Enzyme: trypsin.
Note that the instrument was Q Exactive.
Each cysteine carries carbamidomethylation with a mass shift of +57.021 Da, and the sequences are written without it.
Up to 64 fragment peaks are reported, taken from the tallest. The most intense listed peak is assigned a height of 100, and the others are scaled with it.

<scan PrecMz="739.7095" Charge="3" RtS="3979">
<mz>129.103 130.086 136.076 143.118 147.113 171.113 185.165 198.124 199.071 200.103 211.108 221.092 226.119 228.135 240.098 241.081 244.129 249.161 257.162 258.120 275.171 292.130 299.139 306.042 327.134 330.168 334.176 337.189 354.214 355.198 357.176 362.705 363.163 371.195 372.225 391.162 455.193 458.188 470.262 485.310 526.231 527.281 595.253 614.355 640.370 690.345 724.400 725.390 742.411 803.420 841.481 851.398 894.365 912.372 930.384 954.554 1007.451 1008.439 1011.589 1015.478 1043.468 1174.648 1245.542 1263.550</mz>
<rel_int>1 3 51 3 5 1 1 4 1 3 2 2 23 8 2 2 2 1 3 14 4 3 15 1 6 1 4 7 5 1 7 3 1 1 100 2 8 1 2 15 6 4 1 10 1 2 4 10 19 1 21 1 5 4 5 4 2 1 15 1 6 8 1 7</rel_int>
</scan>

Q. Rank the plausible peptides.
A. YYQASTSELYGLVQEIPQK, 99%

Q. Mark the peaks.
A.
129.103: y1-H2O
130.086: y1-NH3
136.076: imm(Y)
143.118: GL-CO internal
147.113: y1
171.113: GL internal
198.124: PQ-CO internal
200.103: QA internal
221.092: YG internal
226.119: PQ internal
228.135: VQ internal
257.162: y2-H2O
275.171: y2
292.130: YQ internal
299.139: a2
327.134: b2
330.168: SEL internal
334.176: LYG internal
354.214: y3-H2O
355.198: y3-NH3
357.176: VQE internal
362.705: y6-H2O^2
371.195: QEI internal
372.225: y3
455.193: b3
470.262: LVQE internal
485.310: y4
526.231: b4
595.253: b5-H2O
614.355: y5
724.400: y6-H2O
725.390: y6-NH3
742.411: y6
841.481: y7
912.372: b8-H2O
930.384: b8
954.554: y8
1011.589: y9
1015.478: a9
1043.468: b9
1174.648: y10
1245.542: b11-H2O
1263.550: b11

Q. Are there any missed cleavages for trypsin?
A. No missed sites.

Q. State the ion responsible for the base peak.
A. The m/z 372.225 peak is y3, meaning the last 3 residues (PQK), charge 1+.

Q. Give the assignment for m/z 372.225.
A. Assignment for m/z 372.225: y3, i.e. the last 3 residues (PQK), charge 1+.

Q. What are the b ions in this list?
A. b2, b3, b4, b8, b9 and b11.